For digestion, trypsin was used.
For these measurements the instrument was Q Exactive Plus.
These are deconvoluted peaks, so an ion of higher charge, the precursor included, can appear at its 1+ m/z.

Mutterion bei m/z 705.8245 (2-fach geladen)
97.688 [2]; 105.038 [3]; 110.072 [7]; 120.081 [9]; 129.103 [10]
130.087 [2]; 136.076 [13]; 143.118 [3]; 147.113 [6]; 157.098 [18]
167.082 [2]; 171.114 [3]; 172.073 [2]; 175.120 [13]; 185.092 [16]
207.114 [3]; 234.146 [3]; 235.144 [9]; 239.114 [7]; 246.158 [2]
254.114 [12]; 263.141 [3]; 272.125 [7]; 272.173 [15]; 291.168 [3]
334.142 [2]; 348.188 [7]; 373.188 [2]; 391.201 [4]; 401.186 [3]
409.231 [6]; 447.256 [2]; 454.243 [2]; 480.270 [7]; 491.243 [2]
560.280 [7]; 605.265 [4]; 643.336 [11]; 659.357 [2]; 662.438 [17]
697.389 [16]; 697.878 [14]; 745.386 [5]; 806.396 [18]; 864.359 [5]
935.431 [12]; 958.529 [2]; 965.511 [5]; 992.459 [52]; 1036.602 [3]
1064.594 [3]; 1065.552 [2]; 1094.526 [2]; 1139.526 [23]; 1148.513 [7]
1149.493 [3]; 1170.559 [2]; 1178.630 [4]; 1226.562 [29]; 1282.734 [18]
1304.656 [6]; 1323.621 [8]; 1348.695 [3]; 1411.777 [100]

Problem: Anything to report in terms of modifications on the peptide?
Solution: No, none.

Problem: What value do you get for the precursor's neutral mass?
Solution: The expression (m/z − 1.00728) × 2 evaluates to 1409.634 Da.

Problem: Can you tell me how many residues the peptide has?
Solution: 12 amino acid residues.

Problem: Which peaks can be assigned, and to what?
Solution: y(1)+ at 175.120 | y(2)+ at 272.173 | y(3)+ at 409.231 | y(4)+ at 480.270 | y(5)+ at 643.336 | y(6)+ at 806.396 | y(7)+ at 935.431 | y(8)+ at 992.459 | y(9)+ at 1139.526 | y(10)+ at 1226.562 | y(11)+ at 1323.621 | b(2)+ at 185.092 | b(3)+ at 272.125 | b(6)+ at 605.265 | b(2)-H2O+ at 167.082 | b(3)-H2O+ at 254.114 | b(4)-H2O+ at 401.186 | a(2)+ at 157.098 | int FGE at 334.142 | H immonium at 110.072 | F immonium at 120.081 | Y immonium at 136.076

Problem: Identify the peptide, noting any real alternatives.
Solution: SPSFGEYYAHPR
Confidence: 0.99

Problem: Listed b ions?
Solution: b2, b3 and b6.

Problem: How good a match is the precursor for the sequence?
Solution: The calculated m/z is 705.8255, so the error is -1.4 ppm.

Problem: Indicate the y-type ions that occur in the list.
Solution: y1, y2, y3, y4, y5, y6, y7, y8, y9, y10 and y11.